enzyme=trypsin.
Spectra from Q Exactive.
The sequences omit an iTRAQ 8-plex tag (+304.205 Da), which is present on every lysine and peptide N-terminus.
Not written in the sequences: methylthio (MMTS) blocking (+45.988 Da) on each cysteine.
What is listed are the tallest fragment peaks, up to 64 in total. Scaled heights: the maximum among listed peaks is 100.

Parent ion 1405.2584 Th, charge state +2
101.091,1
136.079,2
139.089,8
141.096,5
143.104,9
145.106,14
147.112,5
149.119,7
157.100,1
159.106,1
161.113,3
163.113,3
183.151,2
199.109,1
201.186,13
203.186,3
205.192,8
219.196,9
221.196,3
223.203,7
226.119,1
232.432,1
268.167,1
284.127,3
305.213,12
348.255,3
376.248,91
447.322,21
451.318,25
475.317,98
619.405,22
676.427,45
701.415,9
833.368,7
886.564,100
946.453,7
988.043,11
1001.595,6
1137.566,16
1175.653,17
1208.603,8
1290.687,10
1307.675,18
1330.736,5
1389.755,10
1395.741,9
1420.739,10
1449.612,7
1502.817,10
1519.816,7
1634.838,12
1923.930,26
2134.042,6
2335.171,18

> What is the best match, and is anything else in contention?
AVPEGTYDAVIVDSSDPIGPAK [99%]

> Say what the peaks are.
imm(Y) 136.079
GPA internal 226.119
cleaved tag 305.213
a1 348.255
b1 376.248
a2 447.322
y1 451.318
b2 475.317
y3 619.405
y4 676.427
b4 701.415
y6 886.564
y7 1001.595
b8 1137.566
y9 1175.653
b9 1208.603
y10 1290.687
b10 1307.675
y11 1389.755
b11 1420.739
y12 1502.817
b12 1519.816
b13 1634.838
b16 1923.930
y20 2335.171

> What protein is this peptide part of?
spermidine synthase (Lalb_Chr05g0216941, A0A6A4QHK7, Lupinus albus), residues 183 to 204; number of other genes with the same peptide: 2.

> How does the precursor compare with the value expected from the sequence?
Calculated m/z 1405.2576 implies an error of +0.6 ppm.